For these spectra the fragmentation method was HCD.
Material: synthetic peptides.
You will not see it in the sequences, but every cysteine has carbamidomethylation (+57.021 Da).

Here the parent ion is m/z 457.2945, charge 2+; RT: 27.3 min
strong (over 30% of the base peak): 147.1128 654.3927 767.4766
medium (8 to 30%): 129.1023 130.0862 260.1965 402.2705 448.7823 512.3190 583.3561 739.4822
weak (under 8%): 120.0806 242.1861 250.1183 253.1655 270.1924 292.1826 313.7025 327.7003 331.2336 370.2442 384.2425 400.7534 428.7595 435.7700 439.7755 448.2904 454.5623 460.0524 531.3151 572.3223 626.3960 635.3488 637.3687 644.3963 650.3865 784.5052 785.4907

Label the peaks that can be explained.
129.10 = y1-H2O | 130.09 = y1-NH3 | 147.11 = y1 | 242.19 = y2-H2O | 253.17 = b2-NH3 | 260.20 = y2 | 270.19 = b2 | 292.18 = b5++ | 327.70 = b6++ | 331.23 = y3 | 384.24 = b7++ | 400.75 = y7++ | 402.27 = y4 | 448.29 = parent-H2O++ | 448.78 = parent-NH3++ | 512.32 = b4 | 531.32 = y5 | 583.36 = b5 | 626.40 = a6 | 637.37 = b6-NH3 | 644.40 = y6 | 654.39 = b6 | 739.48 = a7 | 767.48 = b7

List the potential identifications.
LRLEAAIK (firm, 99%)

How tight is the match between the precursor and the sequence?
The calculated m/z is 457.2951, so the error is -1.3 ppm.

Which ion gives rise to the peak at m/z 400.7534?
m/z 400.7534, ion y7++, the last 7 residues (RLEAAIK), charge 2+.